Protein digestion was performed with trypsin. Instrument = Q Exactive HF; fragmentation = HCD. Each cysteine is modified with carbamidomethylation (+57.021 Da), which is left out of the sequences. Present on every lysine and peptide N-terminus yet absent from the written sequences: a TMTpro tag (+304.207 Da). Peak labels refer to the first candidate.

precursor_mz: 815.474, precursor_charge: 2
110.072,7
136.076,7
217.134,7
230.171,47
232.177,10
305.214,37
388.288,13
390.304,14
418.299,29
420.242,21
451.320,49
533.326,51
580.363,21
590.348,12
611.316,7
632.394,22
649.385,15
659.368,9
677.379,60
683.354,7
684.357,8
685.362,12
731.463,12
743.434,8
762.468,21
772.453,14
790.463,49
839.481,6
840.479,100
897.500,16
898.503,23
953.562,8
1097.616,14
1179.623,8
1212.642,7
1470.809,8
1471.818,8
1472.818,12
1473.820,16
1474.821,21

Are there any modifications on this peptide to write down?
No.

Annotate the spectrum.
451.320	y1 +K
580.363	y2 +E
840.479	y4 +PY
953.562	y5 +L
1097.616	y7 +GS
1212.642	y8 +D
418.299	b1 +L
533.326	b2 +D
590.348	b3 +G
677.379	b4 +S
790.463	b5 +L
1179.623	b8 +PYE
659.368	b4-H2O
772.453	b5-H2O
390.304	a1
649.385	a4
762.468	a5
136.076	imm(Y)
305.214	cleaved tag

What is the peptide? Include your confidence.
LDGSLPYEK
Estimated probability: 0.99
Next best: -

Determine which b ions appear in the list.
b1, b2, b3, b4, b5 and b8.

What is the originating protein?
Anthranilate synthase alpha subunit 1, chloroplastic (ASA1, P32068), residues 251 to 259; the same sequence is also encoded elsewhere (other genes: 3).

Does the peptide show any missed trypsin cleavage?
Count: 0.

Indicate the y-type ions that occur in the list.
y1, y2, y4, y5, y7 and y8.